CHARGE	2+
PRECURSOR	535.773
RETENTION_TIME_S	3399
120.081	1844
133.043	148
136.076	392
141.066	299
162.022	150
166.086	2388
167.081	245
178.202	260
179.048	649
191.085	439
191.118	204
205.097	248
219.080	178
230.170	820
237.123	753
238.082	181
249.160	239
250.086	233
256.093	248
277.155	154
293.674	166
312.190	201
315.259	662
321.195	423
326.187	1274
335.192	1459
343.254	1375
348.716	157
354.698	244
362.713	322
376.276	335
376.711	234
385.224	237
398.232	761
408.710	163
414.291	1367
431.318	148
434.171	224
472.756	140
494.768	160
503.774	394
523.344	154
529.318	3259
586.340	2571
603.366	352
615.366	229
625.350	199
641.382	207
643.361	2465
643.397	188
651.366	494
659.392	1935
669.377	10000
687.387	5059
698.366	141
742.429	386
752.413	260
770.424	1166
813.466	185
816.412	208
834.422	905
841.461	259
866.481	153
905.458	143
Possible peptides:
- [TMT6plex]-IADGTM[Oxidation]AF (0.99)
Theoretical neutral mass: 1069.5317 Da
Explained intensity: 69%
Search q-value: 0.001
Neutral mass: 1069.531 Da
Termini: one end was not made by the enzyme
Ions assigned: 166.086 y1, 237.123 y2, 343.254 b1, 414.291 b2, 529.318 b3, 586.340 b4, 687.387 b5, 834.422 b6, 905.458 b7, 669.377 b5-H2O, 770.424 b6-CH4SO, 816.412 b6-H2O, 841.461 b7-CH4SO, 315.259 a1, 659.392 a5, 503.774 precursor-CH4SO++, 191.085 int. M[Oxidation]A-CO, 219.080 int. M[Oxidation]A, 120.081 immonium F, 230.170 intact tag

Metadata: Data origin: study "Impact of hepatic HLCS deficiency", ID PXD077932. Taxonomy: Mus musculus. Recorded for this sample: run type: fraction series; material: liver; genotype: Hlcs floxed; time: 24 h fasted; tmt mix: eGFP-injected control and iCre-injected Hlcs liver knockout; fraction: 18. Protein digestion was performed with trypsin. For these measurements the instrument was Orbitrap Fusion Lumos and fragmentation was done by HCD.